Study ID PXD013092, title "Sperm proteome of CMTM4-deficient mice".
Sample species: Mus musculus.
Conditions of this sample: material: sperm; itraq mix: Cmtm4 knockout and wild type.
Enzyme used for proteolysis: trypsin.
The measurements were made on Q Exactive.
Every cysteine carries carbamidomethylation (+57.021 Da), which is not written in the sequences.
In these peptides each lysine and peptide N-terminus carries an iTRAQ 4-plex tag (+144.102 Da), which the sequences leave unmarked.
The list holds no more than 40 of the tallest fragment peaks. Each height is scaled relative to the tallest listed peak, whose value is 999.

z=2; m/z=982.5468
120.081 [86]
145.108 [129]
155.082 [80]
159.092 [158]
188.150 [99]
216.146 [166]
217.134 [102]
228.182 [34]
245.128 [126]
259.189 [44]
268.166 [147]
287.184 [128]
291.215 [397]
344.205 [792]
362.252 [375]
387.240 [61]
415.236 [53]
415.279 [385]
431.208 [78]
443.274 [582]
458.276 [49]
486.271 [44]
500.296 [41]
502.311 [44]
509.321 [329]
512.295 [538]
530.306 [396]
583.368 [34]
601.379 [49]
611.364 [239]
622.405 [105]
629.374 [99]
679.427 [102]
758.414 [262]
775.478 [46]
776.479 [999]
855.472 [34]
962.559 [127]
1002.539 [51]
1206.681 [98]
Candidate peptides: {"AAGVSVEPFWPGLFAK": "high"}
Chemical formula: C90[13C]6H142N20[15N]2O22; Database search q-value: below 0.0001; Species: Mus musculus; Neutral mass: 1963.079 Da
Assigned peaks: 291.215 is y1; 362.252 is y2; 509.321 is y3; 622.405 is y4; 679.427 is y5; 776.479 is y6; 962.559 is y7; 1206.681 is y9; 216.146 is b1; 287.184 is b2; 344.205 is b3; 443.274 is b4; 530.306 is b5; 629.374 is b6; 758.414 is b7; 855.472 is b8; 1002.539 is b9; 512.295 is b5-H2O; 611.364 is b6-H2O; 188.150 is a1; 259.189 is a2; 415.279 is a4; 502.311 is a5; 601.379 is a6; 155.082 is internal PG; 217.134 is internal PF-CO; 245.128 is internal PF; 268.166 is internal PGL; 415.236 is internal PGLF; 431.208 is internal PFW; 486.271 is internal PGLFA; 120.081 is imm F; 159.092 is imm W; 145.108 is tag ion